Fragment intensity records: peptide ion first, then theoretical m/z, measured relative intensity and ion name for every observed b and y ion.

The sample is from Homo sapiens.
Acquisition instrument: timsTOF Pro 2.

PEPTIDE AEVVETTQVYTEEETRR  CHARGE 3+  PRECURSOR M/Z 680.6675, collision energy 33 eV
201.09 39 b2
300.16 17 b3
331.22 17 y2
399.22 4 b4
432.27 9 y3
460.73 11 y7++
542.26 14 y8++
591.79 20 y9++
629.31 18 b6
655.82 21 y10++
690.35 6 y5
706.34 17 y11++
756.87 28 y12++
821.39 62 y13++
870.92 100 y14++
920.44 9 y7
920.46 25 y15++
984.98 16 y16++
1083.51 4 y8

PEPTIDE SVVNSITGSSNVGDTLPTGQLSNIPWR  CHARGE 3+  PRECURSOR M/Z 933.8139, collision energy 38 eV
286.17 30 y4++
361.20 32 y2
400.22 54 b4
458.25 29 y3
487.25 10 b5
571.34 19 y4
600.34 26 b6
634.84 100 y11++
685.38 15 y5
691.38 19 y12++
701.38 28 b7
741.91 22 y13++
758.40 23 b8
772.41 29 y6
827.93 16 y15++
845.44 27 b9
877.47 31 y16++
885.49 9 y7
932.47 25 b10
934.49 19 y17++
978.00 3 y18++
1013.55 12 y8
1046.51 31 b11
1050.03 20 y20++
1070.57 21 y9
1100.55 9 y21++
1145.58 15 b12
1171.62 6 y10
1202.60 22 b13
1268.67 35 y11
1307.17 3 y25++
1317.63 10 b14
1381.76 14 y12
1418.68 7 b15
1531.76 20 b16

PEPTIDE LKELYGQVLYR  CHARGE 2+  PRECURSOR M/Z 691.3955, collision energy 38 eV
371.23 48 b3
451.27 40 y3
484.31 69 b4
550.33 53 y4
647.38 29 b5
678.39 49 y5
704.40 53 b6
735.41 100 y6
898.48 70 y7
1011.56 67 y8
1140.60 31 y9
1207.67 7 b10
1268.70 56 y10

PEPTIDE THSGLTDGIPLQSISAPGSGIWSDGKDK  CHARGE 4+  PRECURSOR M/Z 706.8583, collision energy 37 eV
496.25 46 b5
562.28 64 y5
597.30 77 b6
623.81 84 y12++
649.32 78 y6
712.33 60 b7
769.35 100 b8
802.90 8 y16++
835.39 55 y7
866.95 73 b18++
882.43 96 b9
972.00 25 y19++
995.52 61 b21++
1092.57 26 b11
1149.55 53 y11
1246.61 9 y12
1307.66 38 b13

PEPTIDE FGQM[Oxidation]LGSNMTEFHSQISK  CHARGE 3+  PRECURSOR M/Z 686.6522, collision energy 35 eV
234.14 85 y2
333.16 97 b3
347.23 43 y3
423.73 34 y7++
475.29 46 y4
480.19 100 b4
488.25 52 y8++
538.77 36 y9++
562.32 61 y5
593.28 34 b5
650.30 28 b6
661.31 68 y11++
699.38 28 y6
704.83 48 y12++
733.34 61 y13++
737.33 62 b7
789.88 59 y14++
792.33 51 b14++
846.45 36 y7
851.37 14 b8
863.40 36 y15++
927.43 54 y16++
955.94 35 y17++
956.42 56 b17++
975.49 26 y8
1076.54 19 y9
1207.58 28 y10
1212.50 14 b11
1359.57 36 b12

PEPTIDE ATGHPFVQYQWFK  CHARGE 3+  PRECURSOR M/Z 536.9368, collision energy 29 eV
306.15 27 b6++
367.17 75 b4
464.23 38 b5
480.26 56 y3
608.32 15 y4
611.29 59 b6
690.35 100 y10++
710.36 39 b7
718.86 77 y11++
769.38 55 y12++
771.38 99 y5
838.42 43 b8
899.44 57 y6
998.51 44 y7
1145.58 40 y8
1242.63 23 y9
1537.76 6 y12

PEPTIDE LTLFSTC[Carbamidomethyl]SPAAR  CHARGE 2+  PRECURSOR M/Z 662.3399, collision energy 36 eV
501.28 18 y5
661.31 100 y6
663.37 71 b6
762.36 35 y7
849.39 36 y8
996.46 39 y9
1109.54 30 y10

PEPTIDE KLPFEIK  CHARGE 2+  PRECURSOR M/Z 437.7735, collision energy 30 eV
242.19 34 b2
260.20 41 y2
339.24 20 b3
389.24 79 y3
486.31 16 b4
536.31 39 y4
615.35 30 b5
633.36 100 y5
728.43 17 b6
746.44 21 y6